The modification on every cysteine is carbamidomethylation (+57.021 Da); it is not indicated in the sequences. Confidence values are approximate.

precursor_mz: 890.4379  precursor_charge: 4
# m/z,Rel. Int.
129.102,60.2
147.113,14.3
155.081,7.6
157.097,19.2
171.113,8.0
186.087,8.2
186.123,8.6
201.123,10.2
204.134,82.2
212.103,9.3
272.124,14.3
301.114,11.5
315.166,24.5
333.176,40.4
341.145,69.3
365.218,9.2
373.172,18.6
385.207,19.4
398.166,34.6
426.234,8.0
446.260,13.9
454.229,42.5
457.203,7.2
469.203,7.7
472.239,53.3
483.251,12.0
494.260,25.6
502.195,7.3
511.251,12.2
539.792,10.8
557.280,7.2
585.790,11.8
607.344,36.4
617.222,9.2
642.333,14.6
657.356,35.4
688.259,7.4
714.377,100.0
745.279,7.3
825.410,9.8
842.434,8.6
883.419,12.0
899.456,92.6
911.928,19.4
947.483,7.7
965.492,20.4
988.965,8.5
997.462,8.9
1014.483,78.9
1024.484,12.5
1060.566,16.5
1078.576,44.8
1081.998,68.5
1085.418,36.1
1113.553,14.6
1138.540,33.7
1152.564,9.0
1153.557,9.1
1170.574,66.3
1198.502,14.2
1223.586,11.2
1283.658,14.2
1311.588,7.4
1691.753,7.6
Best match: EDKVPGPLEIPSGMEDAGPGADIIGVN[Deamidated]GQGPNLEGK (prob. 99%)
Modified residues: deamidation on N27; Molecular formula: C152H244N40O56S; Calculated monoisotopic mass: 3557.7196 Da; Error: +0.8 ppm; Intensity explained: 90%; Cleavages seen: 21 of 35; Observed mass: 3557.722 Da; Order not fixed by the main ion series: E1-K3, P5-E9, P11-A17, P19-G20, P31-N32
Assigned peaks: y7 at 714.377; y9 at 899.456; y2 at 204.134; y10 at 1014.483; int DAGP at 341.145; b22²⁺ at 1081.998; y12 at 1170.574; y1-H2O at 129.102; b4 at 472.239; b10 at 1078.576; b4-H2O at 454.229; y3 at 333.176; int PGPLEI at 607.344; y6 at 657.356; b23²⁺ at 1138.540; int PGPLE at 494.260; y3-H2O at 315.166; b9 at 965.492; int IGVN[Deamidated] at 385.207; b18²⁺ at 911.928; int GV at 157.097; b3 at 373.172; b10-H2O at 1060.566; y13²⁺ at 642.333; y11 at 1113.553; int GVN[Deamidated] at 272.124; y1 at 147.113; y13 at 1283.658; y4 at 446.260; b21²⁺ at 1024.484; int PNLEG at 511.251; b9²⁺ at 483.251; b17²⁺ at 883.419; y12²⁺ at 585.790; int N[Deamidated]GQ at 301.114; b25²⁺ at 1223.586; b10²⁺ at 539.792; y8-NH3 at 825.410; int PN at 212.103; int PGPL at 365.218; int PSGMED at 617.222; y12-NH3 at 1153.557; y12-H2O at 1152.564; y10-NH3 at 997.462; y2-H2O at 186.123; y8 at 842.434; b20²⁺ at 988.965; int GQ at 186.087; int IG at 171.113; b9-H2O at 947.483; int PG at 155.081; int PSGME at 502.195; y11²⁺ at 557.280

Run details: This one is from Homo sapiens. Sample details: method: strong cation exchange fractionation; extract: strong cation exchange peptide fraction; fraction: SCX fraction 3. The proteins underwent trypsin digestion. Peptide fragmentation: HCD.